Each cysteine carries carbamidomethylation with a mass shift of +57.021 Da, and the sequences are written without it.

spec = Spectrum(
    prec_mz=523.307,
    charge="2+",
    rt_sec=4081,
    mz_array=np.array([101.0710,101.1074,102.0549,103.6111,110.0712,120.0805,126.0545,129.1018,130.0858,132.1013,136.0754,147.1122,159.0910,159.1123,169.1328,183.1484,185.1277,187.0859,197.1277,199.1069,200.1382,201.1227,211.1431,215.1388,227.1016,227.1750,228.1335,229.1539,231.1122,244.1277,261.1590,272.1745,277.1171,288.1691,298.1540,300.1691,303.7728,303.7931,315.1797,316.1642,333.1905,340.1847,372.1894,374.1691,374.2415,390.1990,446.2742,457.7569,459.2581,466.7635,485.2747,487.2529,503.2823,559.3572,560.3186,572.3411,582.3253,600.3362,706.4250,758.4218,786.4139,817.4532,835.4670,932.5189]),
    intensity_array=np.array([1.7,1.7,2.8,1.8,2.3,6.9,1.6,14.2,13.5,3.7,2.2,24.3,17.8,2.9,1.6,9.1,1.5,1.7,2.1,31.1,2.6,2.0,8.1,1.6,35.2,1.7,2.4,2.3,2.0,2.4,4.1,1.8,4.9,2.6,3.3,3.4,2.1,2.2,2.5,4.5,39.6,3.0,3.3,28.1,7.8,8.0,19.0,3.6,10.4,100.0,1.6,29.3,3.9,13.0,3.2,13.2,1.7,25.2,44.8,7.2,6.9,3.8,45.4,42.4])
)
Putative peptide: IPEFLLWK
Estimated confidence: 99%
Alternatives: nothing close
Molecular formula: C54H80N10O11
Calculated monoisotopic mass: 1044.6008 Da
Labelled peaks:
* 466.7635 = y7++
* 835.4670 = y6+
* 706.4250 = y5+
* 932.5189 = y7+
* 333.1905 = y2+
* 227.1016 = int(PE)
* 199.1069 = int(PE-CO)
* 487.2529 = b4+
* 374.1691 = int(PEF)
* 600.3362 = b5+
* 147.1122 = y1+
* 446.2742 = y3+
* 159.0910 = immonium W
* 129.1018 = y1-H2O+
* 130.0858 = y1-NH3+
* 572.3411 = a5+
* 559.3572 = y4+
* 459.2581 = a4+
* 183.1484 = a2+
* 211.1431 = b2+
* 390.1990 = int(EFL)
* 374.2415 = int(FLL)
* 120.0805 = immonium F
* 786.4139 = int(PEFLLW)
* 277.1171 = int(EF)
* 316.1642 = y2-NH3+
* 261.1590 = int(FL)
* 503.2823 = int(EFLL)
* 817.4532 = y6-H2O+
* 457.7569 = y7-H2O++
* 300.1691 = int(LW)
* 372.1894 = int(EFL-H2O)
* 560.3186 = int(FLLW)
* 340.1847 = b3+
* 102.0549 = immonium E
* 315.1797 = y2-H2O+
* 272.1745 = int(LW-CO)
* 227.1750 = int(LL)
* 582.3253 = b5-H2O+
* 101.1074 = immonium K

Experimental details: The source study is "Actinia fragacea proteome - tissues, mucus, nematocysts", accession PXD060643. Species of origin: Actinia fragacea. The sample: extract: SDT buffer protein extract, trypsin digest. The proteins underwent trypsin digestion. Acquisition: HCD on Q Exactive HF.